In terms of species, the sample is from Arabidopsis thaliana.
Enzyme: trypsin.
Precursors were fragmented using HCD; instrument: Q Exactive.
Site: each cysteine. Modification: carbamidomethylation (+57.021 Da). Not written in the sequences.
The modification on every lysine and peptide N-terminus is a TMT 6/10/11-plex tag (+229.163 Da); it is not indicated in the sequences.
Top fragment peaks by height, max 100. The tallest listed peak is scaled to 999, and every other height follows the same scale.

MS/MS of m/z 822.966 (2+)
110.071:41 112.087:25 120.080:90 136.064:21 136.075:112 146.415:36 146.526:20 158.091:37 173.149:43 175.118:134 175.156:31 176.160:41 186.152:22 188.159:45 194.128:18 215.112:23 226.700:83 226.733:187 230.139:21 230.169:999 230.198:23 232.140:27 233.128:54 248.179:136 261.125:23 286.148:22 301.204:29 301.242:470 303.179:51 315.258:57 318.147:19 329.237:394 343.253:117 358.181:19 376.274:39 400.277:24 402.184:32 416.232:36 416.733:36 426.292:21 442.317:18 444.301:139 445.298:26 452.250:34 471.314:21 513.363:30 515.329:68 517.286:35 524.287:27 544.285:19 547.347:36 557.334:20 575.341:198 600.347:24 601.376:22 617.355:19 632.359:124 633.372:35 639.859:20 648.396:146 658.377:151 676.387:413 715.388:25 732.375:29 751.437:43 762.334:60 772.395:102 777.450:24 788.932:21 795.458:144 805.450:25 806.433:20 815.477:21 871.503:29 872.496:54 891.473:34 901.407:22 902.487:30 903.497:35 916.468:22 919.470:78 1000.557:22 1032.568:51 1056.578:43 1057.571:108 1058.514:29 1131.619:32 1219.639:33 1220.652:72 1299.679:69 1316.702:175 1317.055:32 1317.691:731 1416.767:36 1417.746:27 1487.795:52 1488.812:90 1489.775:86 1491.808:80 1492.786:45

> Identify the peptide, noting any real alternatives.
VPYGQGAVELVAGR (0.99)

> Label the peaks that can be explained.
[(112.087, "Imm-R-NH3"), (136.075, "Imm-Y"), (158.091, "y1-NH3"), (175.118, "y1"), (215.112, "y2-NH3"), (230.169, "intact tag"), (232.140, "y2"), (286.148, "y3-NH3"), (301.242, "a1"), (303.179, "y3"), (318.147, "internal PYG"), (329.237, "b1"), (426.292, "b2"), (515.329, "y5"), (871.503, "y9"), (902.487, "b7"), (1056.578, "y11"), (1219.639, "y12"), (1299.679, "y13-NH3"), (1316.702, "y13")]

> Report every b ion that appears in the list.
b1, b2 and b7.

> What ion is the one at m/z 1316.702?
The identity of the m/z 1316.702 peak is y13: the last 13 residues (PYGQGAVELVAGR), charge 1+.

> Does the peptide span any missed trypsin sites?
None were missed.

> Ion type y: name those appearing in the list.
y1, y2, y3, y5, y9, y11, y12 and y13.